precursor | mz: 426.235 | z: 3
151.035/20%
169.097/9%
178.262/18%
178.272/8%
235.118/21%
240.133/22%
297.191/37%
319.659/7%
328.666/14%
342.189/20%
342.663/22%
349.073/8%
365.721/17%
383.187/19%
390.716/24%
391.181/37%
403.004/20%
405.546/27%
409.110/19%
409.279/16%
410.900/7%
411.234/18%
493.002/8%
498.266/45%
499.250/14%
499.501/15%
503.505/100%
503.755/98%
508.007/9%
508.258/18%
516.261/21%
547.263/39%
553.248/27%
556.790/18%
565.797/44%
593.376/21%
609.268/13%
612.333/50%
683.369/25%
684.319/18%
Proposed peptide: RQFDHPHIVK [0.90]
PTMs: none
Calculated monoisotopic mass: 1275.6836 Da
Explained intensity: 24%
Bond coverage: 4 of 9
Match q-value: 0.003
Protein: Focal adhesion kinase 1 (PTK2, Q05397)
Position in protein: 476-485
Fragment assignments: 593.376 is y(5), 297.191 is y(5)++, 365.721 is y(6)++, 547.263 is b(4), 684.319 is b(5), 342.663 is b(5)++, 516.261 is b(8)++, 565.797 is b(9)++, 556.790 is b(9)-H2O++

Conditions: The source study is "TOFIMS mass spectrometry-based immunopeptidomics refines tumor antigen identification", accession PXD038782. The sample analysed here came from Homo sapiens. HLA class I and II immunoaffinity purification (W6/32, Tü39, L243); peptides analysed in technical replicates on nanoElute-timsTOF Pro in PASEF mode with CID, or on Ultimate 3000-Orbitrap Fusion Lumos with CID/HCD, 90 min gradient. Sample details: extract: HLA ligand immunoaffinity purification; method: Orbitrap Fusion Lumos DDA. The spectra come from peptides that were not subjected to protease digestion. Fragmented using CID.